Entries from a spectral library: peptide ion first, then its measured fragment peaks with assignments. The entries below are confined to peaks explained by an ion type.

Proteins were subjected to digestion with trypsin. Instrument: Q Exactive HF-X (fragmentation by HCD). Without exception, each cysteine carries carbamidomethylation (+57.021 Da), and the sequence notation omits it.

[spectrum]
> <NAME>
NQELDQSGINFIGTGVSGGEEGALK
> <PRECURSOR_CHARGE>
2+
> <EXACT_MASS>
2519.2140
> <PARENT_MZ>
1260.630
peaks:
129.104 319 "y1-18"
130.089 306 "y1-17"
147.115 691 "y1"
226.085 1029 "b2-17"
243.112 3381 "b2"
244.096 204 "internal-DQ"
260.200 705 "y2"
331.238 340 "y3"
355.129 716 "b3-17"
371.197 278 "internal-QEL"
372.156 3894 "b3"
388.260 1417 "y4"
457.247 206 "a4"
468.215 768 "b4-17"
485.243 1394 "b4"
517.305 1136 "y5"
582.261 323 "b5-18"
583.247 367 "b5-17"
600.270 1377 "b5"
646.348 413 "y6"
703.372 660 "y7"
710.322 299 "b6-18"
711.304 569 "b6-17"
728.332 891 "b6"
743.373 281 "y8-17"
760.394 1952 "y8"
797.352 373 "b7-18"
798.338 465 "b7-17"
815.361 850 "b7"
829.417 206 "y9-18"
847.427 4019 "y9"
854.373 382 "b8-18"
855.360 493 "b8-17"
872.385 505 "b8"
946.501 573 "y10"
957.477 375 "a9"
967.456 532 "b9-18"
968.448 851 "b9-17"
985.472 1053 "b9"
1003.518 2769 "y11"
1082.493 361 "b10-17"
1099.518 584 "b10"
1104.567 1438 "y12"
1143.576 878 "y13-18"
1161.589 10000 "y13"
1228.572 239 "b11-18"
1229.566 586 "b11-17"
1246.584 1038 "b11"
1251.623 326 "prec-18^2"
1256.653 212 "y14-18"
1274.674 2715 "y14"
1341.666 270 "b12-18"
1342.635 499 "b12-17"
1359.678 657 "b12"
1421.745 1583 "y15"
1517.773 283 "y16-18"
1518.756 352 "y16-17"
1535.790 3162 "y16"
1648.869 385 "y17"
1705.894 1371 "y18"
1792.935 1049 "y19"
1920.988 242 "y20"
2036.009 203 "y21"
Confidence: very high, 99%

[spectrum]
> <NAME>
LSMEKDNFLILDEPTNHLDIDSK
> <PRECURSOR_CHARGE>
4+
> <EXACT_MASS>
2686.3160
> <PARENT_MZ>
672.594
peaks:
102.057 1485 "immonium E"
104.055 1837 "immonium M"
110.073 1437 "immonium H"
120.083 6445 "immonium F"
129.104 6739 "y1-18"
130.088 1865 "y1-17"
147.115 3933 "y1"
173.131 3636 "a2"
201.126 5574 "b2"
216.137 1107 "y2-18"
234.148 10000 "y2"
342.208 1469 "internal-ILD"
349.175 1668 "y3"
358.166 1388 "internal-LDE"
462.263 1962 "y4"
471.248 1188 "y8^2"
479.268 960 "internal-HLDI"
483.231 1035 "b8^2"
570.296 8150 "y10^2"
577.290 1806 "y5"
625.812 4905 "y11-18^2"
634.819 2392 "y11^2"
690.379 1108 "y6"
692.333 5918 "y12^2"
740.365 1096 "y13-17^2"
748.875 7576 "y13^2"
805.419 4713 "y14^2"
818.384 1769 "b7"
823.423 1305 "b14^2"
827.436 2211 "y7"
941.485 1734 "y8"
965.452 7860 "b8"
1042.524 973 "y9"
1078.539 4389 "b9"
1139.585 4355 "y10"
1383.646 1221 "y12"
Confidence: very high, 99%

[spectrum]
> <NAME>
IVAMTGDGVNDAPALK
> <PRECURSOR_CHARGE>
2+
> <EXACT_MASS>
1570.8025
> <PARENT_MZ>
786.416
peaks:
104.054 599 "immonium M"
129.104 704 "y1-18"
130.088 623 "y1-17"
147.115 2178 "y1"
171.115 485 "internal-VA"
175.092 1220 "internal-AM-28"
185.167 8706 "a2"
203.087 1401 "internal-AM"
205.102 352 "internal-MT-28"
213.162 8860 "b2"
233.099 644 "internal-MT"
260.200 1190 "y2"
274.107 522 "internal-TGD"
282.184 439 "internal-PAL"
284.201 10000 "b3"
286.126 530 "internal-AMT-18"
302.156 477 "internal-VAM"
304.135 1179 "internal-AMT"
331.239 727 "y3"
387.247 499 "a4"
403.205 525 "internal-VAMT"
415.244 602 "b4"
428.292 6658 "y4"
498.282 475 "b5-18"
499.334 2853 "y5"
516.293 389 "b5"
570.293 579 "y12-18^2"
579.302 909 "y12^2"
614.364 763 "y6"
635.813 681 "y13-18^2"
644.820 454 "y13^2"
671.341 1178 "y14-18^2"
680.344 1162 "y14^2"
728.405 3206 "y7"
827.467 647 "y8"
884.495 3068 "y9"
999.526 1662 "y10"
1056.546 6033 "y11"
1139.585 472 "y12-18"
1157.596 6327 "y12"
1288.642 2259 "y13"
1341.657 497 "y14-18"
1359.675 4529 "y14"
Confidence: high, 90%

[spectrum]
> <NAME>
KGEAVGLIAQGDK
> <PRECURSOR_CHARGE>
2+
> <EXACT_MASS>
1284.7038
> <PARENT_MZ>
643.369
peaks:
101.109 499 "a1"
129.104 10000 "y1-18"
130.088 1437 "y1-17"
147.115 3461 "y1"
169.100 368 "b2-17"
186.126 846 "b2"
258.112 733 "internal-GEA"
262.144 846 "y2"
297.161 533 "b3-18"
298.144 514 "b3-17"
315.171 1356 "b3"
319.165 2400 "y3"
369.183 497 "b4-17"
372.157 468 "internal-AQGD"
386.208 1125 "b4"
429.215 487 "y4-18"
430.201 774 "y4-17"
447.224 1041 "y4"
457.284 1073 "a5"
485.280 2065 "b5"
518.264 2759 "y5"
542.298 608 "b6"
631.350 1459 "y6"
634.358 1061 "prec-18^2"
634.856 1945 "prec-17^2"
655.379 997 "b7"
744.434 563 "y7"
768.471 1195 "b8"
801.458 4756 "y8"
839.508 599 "b9"
900.526 1766 "y9"
967.568 465 "b10"
971.573 1264 "y10"
1100.607 473 "y11"
1101.609 476 "y11 isotope"
1139.607 726 "b12"
1157.628 2943 "y12"
Confidence: very high, 99%